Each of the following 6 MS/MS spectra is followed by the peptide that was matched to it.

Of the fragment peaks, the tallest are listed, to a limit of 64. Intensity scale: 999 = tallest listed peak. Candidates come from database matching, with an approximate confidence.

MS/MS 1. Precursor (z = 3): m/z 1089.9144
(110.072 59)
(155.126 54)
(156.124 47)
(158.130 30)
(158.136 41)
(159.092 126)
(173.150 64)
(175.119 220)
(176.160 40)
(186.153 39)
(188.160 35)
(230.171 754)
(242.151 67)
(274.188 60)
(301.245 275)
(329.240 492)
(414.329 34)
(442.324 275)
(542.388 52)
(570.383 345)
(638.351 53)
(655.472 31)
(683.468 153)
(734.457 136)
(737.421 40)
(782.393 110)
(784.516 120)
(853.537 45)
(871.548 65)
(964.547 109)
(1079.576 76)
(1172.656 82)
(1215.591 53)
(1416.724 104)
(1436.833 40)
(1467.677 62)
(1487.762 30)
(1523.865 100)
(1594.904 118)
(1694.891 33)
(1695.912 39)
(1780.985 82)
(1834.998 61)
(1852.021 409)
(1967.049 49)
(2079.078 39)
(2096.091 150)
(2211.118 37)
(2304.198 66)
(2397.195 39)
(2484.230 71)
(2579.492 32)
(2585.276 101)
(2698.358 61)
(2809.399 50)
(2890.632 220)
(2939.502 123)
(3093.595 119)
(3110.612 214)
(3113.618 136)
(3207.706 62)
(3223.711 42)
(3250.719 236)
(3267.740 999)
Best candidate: [TMT6plex]-VLQLTSWDEDAWASK[TMT6plex]DTEAMK[TMT6plex]R
Conf.: 0.99
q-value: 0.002
Protein match: Vinculin (VCL, P18206)
Stretches of unproven order: T17-E18, A19-K21
Labelled peaks:
(110.072 59) "?"
(155.126 54) "?"
(156.124 47) "?"
(158.130 30) "?"
(158.136 41) "?"
(159.092 126) "imm(W)"
(173.150 64) "?"
(175.119 220) "y1"
(176.160 40) "?"
(186.153 39) "?"
(188.160 35) "?"
(230.171 754) "tag ion"
(242.151 67) "int LQ"
(274.188 60) "?"
(301.245 275) "a1"
(329.240 492) "b1"
(414.329 34) "a2"
(442.324 275) "b2"
(542.388 52) "a3"
(570.383 345) "b3"
(638.351 53) "?"
(655.472 31) "a4"
(683.468 153) "b4"
(734.457 136) "y4"
(737.421 40) "?"
(782.393 110) "?"
(784.516 120) "b5"
(853.537 45) "b6-H2O"
(871.548 65) "b6"
(964.547 109) "y6"
(1079.576 76) "y7"
(1172.656 82) "b8"
(1215.591 53) "?"
(1416.724 104) "b10"
(1436.833 40) "y8"
(1467.677 62) "?"
(1487.762 30) "b11"
(1523.865 100) "y9"
(1594.904 118) "y10"
(1694.891 33) "?"
(1695.912 39) "?"
(1780.985 82) "y11"
(1834.998 61) "y12-NH3"
(1852.021 409) "y12"
(1967.049 49) "y13"
(2079.078 39) "y14-NH3"
(2096.091 150) "y14"
(2211.118 37) "y15"
(2304.198 66) "b16"
(2397.195 39) "y16"
(2484.230 71) "y17"
(2579.492 32) "?"
(2585.276 101) "y18"
(2698.358 61) "y19"
(2809.399 50) "y20-NH3"
(2890.632 220) "?"
(2939.502 123) "y21"
(3093.595 119) "?"
(3110.612 214) "?"
(3113.618 136) "?"
(3207.706 62) "?"
(3223.711 42) "?"
(3250.719 236) "?"
(3267.740 999) "prec"

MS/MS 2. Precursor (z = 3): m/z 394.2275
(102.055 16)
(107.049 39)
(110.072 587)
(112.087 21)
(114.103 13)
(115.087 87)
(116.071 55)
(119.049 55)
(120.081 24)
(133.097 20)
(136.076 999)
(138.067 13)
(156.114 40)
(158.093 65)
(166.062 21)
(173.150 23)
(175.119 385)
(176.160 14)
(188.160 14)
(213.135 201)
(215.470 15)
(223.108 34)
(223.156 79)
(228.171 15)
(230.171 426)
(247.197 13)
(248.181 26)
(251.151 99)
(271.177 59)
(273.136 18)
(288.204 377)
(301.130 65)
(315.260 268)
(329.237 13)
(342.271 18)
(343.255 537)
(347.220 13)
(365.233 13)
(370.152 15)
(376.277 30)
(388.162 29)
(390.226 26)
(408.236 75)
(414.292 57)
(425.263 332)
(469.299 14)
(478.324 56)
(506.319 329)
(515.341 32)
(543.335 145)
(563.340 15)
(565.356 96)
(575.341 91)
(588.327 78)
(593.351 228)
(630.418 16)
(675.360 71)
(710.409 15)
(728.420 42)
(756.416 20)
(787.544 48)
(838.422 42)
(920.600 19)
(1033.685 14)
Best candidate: [TMT6plex]-IYSYHLR
Conf.: 0.99
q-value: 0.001
Protein match: E3 ubiquitin-protein ligase TRIM32 (TRIM32, Q13049)
Stretches of unproven order: none
Labelled peaks:
(102.055 16) "?"
(107.049 39) "?"
(110.072 587) "imm(H)"
(112.087 21) "imm(R-NH3)"
(114.103 13) "?"
(115.087 87) "?"
(116.071 55) "?"
(119.049 55) "?"
(120.081 24) "?"
(133.097 20) "?"
(136.076 999) "imm(Y)"
(138.067 13) "?"
(156.114 40) "?"
(158.093 65) "y1-NH3"
(166.062 21) "?"
(173.150 23) "?"
(175.119 385) "y1"
(176.160 14) "?"
(188.160 14) "?"
(213.135 201) "y3(2+)"
(215.470 15) "?"
(223.108 34) "?"
(223.156 79) "int HL-CO"
(228.171 15) "?"
(230.171 426) "tag ion"
(247.197 13) "?"
(248.181 26) "?"
(251.151 99) "int HL"
(271.177 59) "y2-NH3"
(273.136 18) "int YH-CO"
(288.204 377) "y2"
(301.130 65) "int YH"
(315.260 268) "a1"
(329.237 13) "?"
(342.271 18) "?"
(343.255 537) "b1"
(347.220 13) "?"
(365.233 13) "?"
(370.152 15) "int SYH-H2O"
(376.277 30) "?"
(388.162 29) "int SYH"
(390.226 26) "?"
(408.236 75) "y3-NH3"
(414.292 57) "?"
(425.263 332) "y3"
(469.299 14) "?"
(478.324 56) "a2"
(506.319 329) "b2"
(515.341 32) "?"
(543.335 145) "?"
(563.340 15) "?"
(565.356 96) "a3"
(575.341 91) "b3-H2O"
(588.327 78) "y4"
(593.351 228) "b3"
(630.418 16) "?"
(675.360 71) "y5"
(710.409 15) "?"
(728.420 42) "a4"
(756.416 20) "b4"
(787.544 48) "?"
(838.422 42) "y6"
(920.600 19) "?"
(1033.685 14) "?"

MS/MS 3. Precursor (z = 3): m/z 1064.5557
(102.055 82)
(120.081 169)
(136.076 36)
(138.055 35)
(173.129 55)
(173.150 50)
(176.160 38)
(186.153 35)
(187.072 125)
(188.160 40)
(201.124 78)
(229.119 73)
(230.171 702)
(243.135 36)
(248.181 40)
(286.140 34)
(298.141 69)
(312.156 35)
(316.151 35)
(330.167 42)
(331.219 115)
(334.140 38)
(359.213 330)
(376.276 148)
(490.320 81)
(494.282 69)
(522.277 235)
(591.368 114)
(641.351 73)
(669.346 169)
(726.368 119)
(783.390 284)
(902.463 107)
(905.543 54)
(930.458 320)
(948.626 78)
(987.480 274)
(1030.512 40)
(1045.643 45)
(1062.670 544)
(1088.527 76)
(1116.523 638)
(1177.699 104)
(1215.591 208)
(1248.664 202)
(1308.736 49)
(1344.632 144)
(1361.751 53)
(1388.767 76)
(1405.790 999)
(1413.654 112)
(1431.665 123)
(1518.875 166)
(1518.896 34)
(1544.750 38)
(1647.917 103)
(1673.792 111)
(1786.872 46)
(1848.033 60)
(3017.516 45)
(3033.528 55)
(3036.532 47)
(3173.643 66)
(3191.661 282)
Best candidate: [TMT6plex]-EYFGGFGEVESIELPMDNK[TMT6plex]TNK[TMT6plex]
Conf.: 0.99
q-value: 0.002
Protein match: Heterogeneous nuclear ribonucleoprotein D0 (HNRNPD, Q14103)
Stretches of unproven order: none
Labelled peaks:
(102.055 82) "imm(E)"
(120.081 169) "imm(F)"
(136.076 36) "imm(Y)"
(138.055 35) "?"
(173.129 55) "int SI-CO"
(173.150 50) "?"
(176.160 38) "?"
(186.153 35) "?"
(187.072 125) "int GE"
(188.160 40) "?"
(201.124 78) "int SI"
(229.119 73) "int EV"
(230.171 702) "tag ion"
(243.135 36) "int IE"
(248.181 40) "?"
(286.140 34) "int GEV"
(298.141 69) "int VES-H2O"
(312.156 35) "int ESI-H2O"
(316.151 35) "int VES"
(330.167 42) "int ESI"
(331.219 115) "a1"
(334.140 38) "int FGE"
(359.213 330) "b1"
(376.276 148) "y1"
(490.320 81) "y2"
(494.282 69) "a2"
(522.277 235) "b2"
(591.368 114) "y3"
(641.351 73) "a3"
(669.346 169) "b3"
(726.368 119) "b4"
(783.390 284) "b5"
(902.463 107) "a6"
(905.543 54) "?"
(930.458 320) "b6"
(948.626 78) "y4"
(987.480 274) "b7"
(1030.512 40) "?"
(1045.643 45) "y5-NH3"
(1062.670 544) "y5"
(1088.527 76) "a8"
(1116.523 638) "b8"
(1177.699 104) "y6"
(1215.591 208) "b9"
(1248.664 202) "?"
(1308.736 49) "y7"
(1344.632 144) "b10"
(1361.751 53) "?"
(1388.767 76) "y8-NH3"
(1405.790 999) "y8"
(1413.654 112) "b11-H2O"
(1431.665 123) "b11"
(1518.875 166) "y9"
(1518.896 34) "?"
(1544.750 38) "b12"
(1647.917 103) "y10"
(1673.792 111) "b13"
(1786.872 46) "b14"
(1848.033 60) "y12"
(3017.516 45) "?"
(3033.528 55) "?"
(3036.532 47) "?"
(3173.643 66) "?"
(3191.661 282) "prec"

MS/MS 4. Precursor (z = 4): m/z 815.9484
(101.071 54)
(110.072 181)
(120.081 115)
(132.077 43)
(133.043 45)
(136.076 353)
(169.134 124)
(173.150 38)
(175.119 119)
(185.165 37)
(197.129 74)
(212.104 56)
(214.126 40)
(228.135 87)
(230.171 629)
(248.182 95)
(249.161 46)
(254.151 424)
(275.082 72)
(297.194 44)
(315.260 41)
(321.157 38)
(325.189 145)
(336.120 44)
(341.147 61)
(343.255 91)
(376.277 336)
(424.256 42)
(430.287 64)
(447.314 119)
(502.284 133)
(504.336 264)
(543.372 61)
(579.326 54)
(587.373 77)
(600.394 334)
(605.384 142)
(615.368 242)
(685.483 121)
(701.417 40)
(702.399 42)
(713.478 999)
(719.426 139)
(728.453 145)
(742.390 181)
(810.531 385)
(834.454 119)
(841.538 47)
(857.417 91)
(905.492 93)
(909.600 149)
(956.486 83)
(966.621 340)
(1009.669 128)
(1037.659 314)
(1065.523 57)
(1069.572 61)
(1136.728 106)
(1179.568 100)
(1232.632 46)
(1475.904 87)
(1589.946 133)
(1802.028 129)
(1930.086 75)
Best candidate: [TMT6plex]-ASNLLLNYK[TMT6plex]NPDQVYLVDYGLAYR
Conf.: 0.99
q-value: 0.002
Protein match: Serine/threonine-protein kinase VRK1 (VRK1, Q99986)
Stretches of unproven order: A1-N3, N7-K9, P11-D12, G20-Y23
Labelled peaks:
(101.071 54) "imm(Q)"
(110.072 181) "?"
(120.081 115) "?"
(132.077 43) "?"
(133.043 45) "?"
(136.076 353) "imm(Y)"
(169.134 124) "?"
(173.150 38) "?"
(175.119 119) "y1"
(185.165 37) "?"
(197.129 74) "?"
(212.104 56) "?"
(214.126 40) "?"
(228.135 87) "?"
(230.171 629) "tag ion"
(248.182 95) "?"
(249.161 46) "?"
(254.151 424) "?"
(275.082 72) "?"
(297.194 44) "?"
(315.260 41) "?"
(321.157 38) "y2-NH3"
(325.189 145) "?"
(336.120 44) "int DYG"
(341.147 61) "int PDQ"
(343.255 91) "?"
(376.277 336) "?"
(424.256 42) "?"
(430.287 64) "?"
(447.314 119) "?"
(502.284 133) "b3"
(504.336 264) "?"
(543.372 61) "?"
(579.326 54) "y5"
(587.373 77) "a4"
(600.394 334) "?"
(605.384 142) "?"
(615.368 242) "b4"
(685.483 121) "?"
(701.417 40) "?"
(702.399 42) "?"
(713.478 999) "?"
(719.426 139) "?"
(728.453 145) "b5"
(742.390 181) "y6"
(810.531 385) "?"
(834.454 119) "?"
(841.538 47) "b6"
(857.417 91) "y7"
(905.492 93) "?"
(909.600 149) "?"
(956.486 83) "y8"
(966.621 340) "?"
(1009.669 128) "?"
(1037.659 314) "?"
(1065.523 57) "?"
(1069.572 61) "y9"
(1136.728 106) "?"
(1179.568 100) "?"
(1232.632 46) "y10"
(1475.904 87) "b9"
(1589.946 133) "b10"
(1802.028 129) "b12"
(1930.086 75) "b13"

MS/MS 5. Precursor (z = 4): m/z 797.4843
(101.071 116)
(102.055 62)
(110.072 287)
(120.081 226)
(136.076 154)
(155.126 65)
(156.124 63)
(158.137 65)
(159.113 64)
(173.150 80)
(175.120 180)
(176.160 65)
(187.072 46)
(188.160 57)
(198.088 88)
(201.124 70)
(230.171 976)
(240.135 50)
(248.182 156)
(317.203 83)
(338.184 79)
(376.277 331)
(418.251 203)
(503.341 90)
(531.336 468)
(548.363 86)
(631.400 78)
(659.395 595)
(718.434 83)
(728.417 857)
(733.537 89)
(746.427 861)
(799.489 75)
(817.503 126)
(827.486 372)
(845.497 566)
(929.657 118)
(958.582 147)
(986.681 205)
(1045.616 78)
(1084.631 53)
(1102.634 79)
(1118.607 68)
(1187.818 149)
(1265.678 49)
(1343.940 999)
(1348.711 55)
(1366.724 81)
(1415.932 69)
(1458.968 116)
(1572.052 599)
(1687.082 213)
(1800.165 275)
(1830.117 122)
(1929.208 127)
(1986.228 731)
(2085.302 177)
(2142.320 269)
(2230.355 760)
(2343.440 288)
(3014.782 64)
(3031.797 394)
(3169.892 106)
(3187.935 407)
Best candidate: [TMT6plex]-STLQSVISGVGELDLDK[TMT6plex]GPVK[TMT6plex]K[TMT6plex]
Conf.: 0.99
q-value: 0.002
Protein match: Centrosomal protein of 41 kDa (CEP41, Q9BYV8)
Stretches of unproven order: P19-V20
Labelled peaks:
(101.071 116) "imm(Q)"
(102.055 62) "imm(E)"
(110.072 287) "?"
(120.081 226) "?"
(136.076 154) "?"
(155.126 65) "?"
(156.124 63) "?"
(158.137 65) "?"
(159.113 64) "?"
(173.150 80) "?"
(175.120 180) "?"
(176.160 65) "?"
(187.072 46) "int GE"
(188.160 57) "?"
(198.088 88) "?"
(201.124 70) "int IS"
(230.171 976) "tag ion"
(240.135 50) "?"
(248.182 156) "?"
(317.203 83) "b1"
(338.184 79) "?"
(376.277 331) "y1"
(418.251 203) "b2"
(503.341 90) "a3"
(531.336 468) "b3"
(548.363 86) "?"
(631.400 78) "a4"
(659.395 595) "b4"
(718.434 83) "a5"
(728.417 857) "b5-H2O"
(733.537 89) "y2"
(746.427 861) "b5"
(799.489 75) "?"
(817.503 126) "a6"
(827.486 372) "b6-H2O"
(845.497 566) "b6"
(929.657 118) "y4"
(958.582 147) "b7"
(986.681 205) "y5"
(1045.616 78) "b8"
(1084.631 53) "b9-H2O"
(1102.634 79) "b9"
(1118.607 68) "?"
(1187.818 149) "?"
(1265.678 49) "?"
(1343.940 999) "y6"
(1348.711 55) "?"
(1366.724 81) "?"
(1415.932 69) "?"
(1458.968 116) "y7"
(1572.052 599) "y8"
(1687.082 213) "y9"
(1800.165 275) "y10"
(1830.117 122) "?"
(1929.208 127) "y11"
(1986.228 731) "y12"
(2085.302 177) "y13"
(2142.320 269) "y14"
(2230.355 760) "?"
(2343.440 288) "?"
(3014.782 64) "?"
(3031.797 394) "?"
(3169.892 106) "?"
(3187.935 407) "?"

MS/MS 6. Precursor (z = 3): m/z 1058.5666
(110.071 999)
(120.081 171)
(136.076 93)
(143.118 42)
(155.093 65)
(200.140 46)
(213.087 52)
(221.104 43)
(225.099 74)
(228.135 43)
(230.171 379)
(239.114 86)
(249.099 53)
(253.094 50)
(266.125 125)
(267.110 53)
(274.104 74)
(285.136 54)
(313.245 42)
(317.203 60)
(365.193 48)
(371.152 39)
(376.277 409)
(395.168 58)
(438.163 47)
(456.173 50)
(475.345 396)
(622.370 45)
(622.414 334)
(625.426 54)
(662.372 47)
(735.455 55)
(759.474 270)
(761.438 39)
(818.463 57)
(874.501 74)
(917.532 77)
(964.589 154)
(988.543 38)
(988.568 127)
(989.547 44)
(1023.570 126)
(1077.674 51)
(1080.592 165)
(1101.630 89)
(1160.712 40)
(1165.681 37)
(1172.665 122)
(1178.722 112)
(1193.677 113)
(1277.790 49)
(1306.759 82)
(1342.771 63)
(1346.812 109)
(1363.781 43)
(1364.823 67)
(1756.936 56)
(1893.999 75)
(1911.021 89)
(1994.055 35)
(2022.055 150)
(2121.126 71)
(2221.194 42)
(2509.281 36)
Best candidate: [TMT6plex]-K[TMT6plex]YVDLTVSFAPDIDGDEDLPGPPVR
Conf.: 0.90
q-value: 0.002
Protein match: Ubiquitin-like modifier-activating enzyme 6 (UBA6, A0AVT1)
Stretches of unproven order: K1-D4, F9-D18, P20-R25
Labelled peaks:
(110.071 999) "?"
(120.081 171) "imm(F)"
(136.076 93) "imm(Y)"
(143.118 42) "?"
(155.093 65) "?"
(200.140 46) "?"
(213.087 52) "?"
(221.104 43) "?"
(225.099 74) "?"
(228.135 43) "?"
(230.171 379) "tag ion"
(239.114 86) "?"
(249.099 53) "?"
(253.094 50) "?"
(266.125 125) "?"
(267.110 53) "?"
(274.104 74) "?"
(285.136 54) "?"
(313.245 42) "?"
(317.203 60) "?"
(365.193 48) "?"
(371.152 39) "?"
(376.277 409) "?"
(395.168 58) "?"
(438.163 47) "?"
(456.173 50) "?"
(475.345 396) "?"
(622.370 45) "y6"
(622.414 334) "?"
(625.426 54) "?"
(662.372 47) "?"
(735.455 55) "y7"
(759.474 270) "?"
(761.438 39) "?"
(818.463 57) "?"
(874.501 74) "?"
(917.532 77) "?"
(964.589 154) "b4"
(988.543 38) "?"
(988.568 127) "?"
(989.547 44) "?"
(1023.570 126) "?"
(1077.674 51) "b5"
(1080.592 165) "?"
(1101.630 89) "?"
(1160.712 40) "b6-H2O"
(1165.681 37) "?"
(1172.665 122) "?"
(1178.722 112) "b6"
(1193.677 113) "?"
(1277.790 49) "b7"
(1306.759 82) "?"
(1342.771 63) "?"
(1346.812 109) "b8-H2O"
(1363.781 43) "?"
(1364.823 67) "b8"
(1756.936 56) "?"
(1893.999 75) "?"
(1911.021 89) "?"
(1994.055 35) "?"
(2022.055 150) "?"
(2121.126 71) "?"
(2221.194 42) "?"
(2509.281 36) "?"

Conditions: The sample was prepared from Homo sapiens. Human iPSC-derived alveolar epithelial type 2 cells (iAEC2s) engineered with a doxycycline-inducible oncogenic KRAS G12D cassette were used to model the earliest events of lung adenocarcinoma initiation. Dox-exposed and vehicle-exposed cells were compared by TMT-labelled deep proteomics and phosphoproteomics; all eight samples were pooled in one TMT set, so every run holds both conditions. Digestion was done with trypsin. The peptides were measured on Q Exactive HF-X. Peaks come from MaxQuant's processed lists, in which most multiply charged fragments are given as 1+.